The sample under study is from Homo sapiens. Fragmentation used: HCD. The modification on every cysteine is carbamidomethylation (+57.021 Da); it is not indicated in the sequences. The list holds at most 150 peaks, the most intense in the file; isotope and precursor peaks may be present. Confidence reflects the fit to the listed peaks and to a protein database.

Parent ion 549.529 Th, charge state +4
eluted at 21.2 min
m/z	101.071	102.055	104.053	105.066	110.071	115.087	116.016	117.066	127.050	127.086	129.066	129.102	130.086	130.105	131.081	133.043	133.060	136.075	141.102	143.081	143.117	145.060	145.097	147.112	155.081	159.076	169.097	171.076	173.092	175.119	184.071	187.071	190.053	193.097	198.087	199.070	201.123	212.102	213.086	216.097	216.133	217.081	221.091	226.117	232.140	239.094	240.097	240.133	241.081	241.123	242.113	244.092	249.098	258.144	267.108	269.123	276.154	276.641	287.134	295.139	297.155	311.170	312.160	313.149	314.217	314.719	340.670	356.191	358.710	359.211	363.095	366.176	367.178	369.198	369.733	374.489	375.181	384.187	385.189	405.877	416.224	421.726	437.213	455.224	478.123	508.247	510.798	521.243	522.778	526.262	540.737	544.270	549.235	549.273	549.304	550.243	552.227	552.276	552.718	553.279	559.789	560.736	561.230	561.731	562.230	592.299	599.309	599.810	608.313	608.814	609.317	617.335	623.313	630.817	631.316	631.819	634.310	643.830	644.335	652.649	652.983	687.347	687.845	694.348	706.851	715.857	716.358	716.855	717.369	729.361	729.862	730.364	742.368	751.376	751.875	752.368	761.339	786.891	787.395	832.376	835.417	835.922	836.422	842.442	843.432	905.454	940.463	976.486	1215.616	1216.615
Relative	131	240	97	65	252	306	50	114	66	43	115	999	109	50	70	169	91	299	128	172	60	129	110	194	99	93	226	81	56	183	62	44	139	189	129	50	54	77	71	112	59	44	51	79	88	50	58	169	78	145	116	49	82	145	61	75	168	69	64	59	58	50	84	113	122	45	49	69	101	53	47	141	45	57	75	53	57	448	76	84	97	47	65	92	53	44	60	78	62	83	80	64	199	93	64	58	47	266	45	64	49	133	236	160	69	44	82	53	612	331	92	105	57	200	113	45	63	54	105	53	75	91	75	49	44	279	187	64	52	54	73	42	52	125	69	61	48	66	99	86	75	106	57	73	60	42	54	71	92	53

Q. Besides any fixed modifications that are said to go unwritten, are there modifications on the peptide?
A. No modifications to list.

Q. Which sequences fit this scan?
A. AAPGSAAPAAGSAPAAAEEKKDEK
ID confidence: high

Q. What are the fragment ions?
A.
- y1-H2O, 129.102
- y11(2+), 608.313
- b5, 384.187
- y11(2+)+i, 608.814
- a2, 115.087
- y14(2+), 715.857
- E immonium, 102.055
- y1, 147.112
- y14(2+)+i, 716.358
- b2, 143.081
- b3, 240.133
- y2, 276.154
- y2-H2O, 258.144
- b5-H2O, 366.176
- internal GSA-H2O, 198.087
- y15(2+), 751.376
- internal PGS, 242.113
- internal APGS, 313.149
- internal GSA, 216.097
- y1-NH3, 130.086
- y17(2+)+i, 835.922
- y16(2+)+i, 787.395
- b6, 455.224
- y11(2+)+2i, 609.317
- y11, 1215.616
- y13(2+), 687.347
- y11(3+), 405.877
- b7, 526.262
- y11-H2O(2+), 599.309
- internal APG, 226.117
- b5+i, 385.189
- y13(2+)+i, 687.845
- y17(2+), 835.417
- y8, 976.486
- a5, 356.191
- y15(2+)+i, 751.875
- y16(2+), 786.891
- b6-H2O, 437.213
- y14(2+)+2i, 716.855
- internal GSAA, 287.134
- b4, 297.155
- y17(2+)+2i, 836.422
- b8, 623.313
- y12(2+), 643.830
- y11+i, 1216.615
- y11-H2O(2+)+i, 599.810
- y15-H2O(2+), 742.368
- internal AAPA, 311.170
- y1-H2O+i, 130.105
- y10(2+), 559.789
- b9, 694.348
- b5-H2O+i, 367.178
- y14-H2O(2+), 706.851
- b7-H2O, 508.247
- y7, 905.454

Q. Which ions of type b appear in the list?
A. b2, b3, b4, b5, b6, b7, b8 and b9.

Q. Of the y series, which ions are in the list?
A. y1, y2, y7, y8, y10, y11, y12, y13, y14, y15, y16 and y17.

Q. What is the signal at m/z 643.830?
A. The ion y12(2+) gives the peak at m/z 643.830; it corresponds to the last 12 residues (APAAAEEKKDEK), charge 2+.

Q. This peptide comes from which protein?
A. Large ribosomal subunit protein P2 (RPLP2, P05387), residues 75 to 98.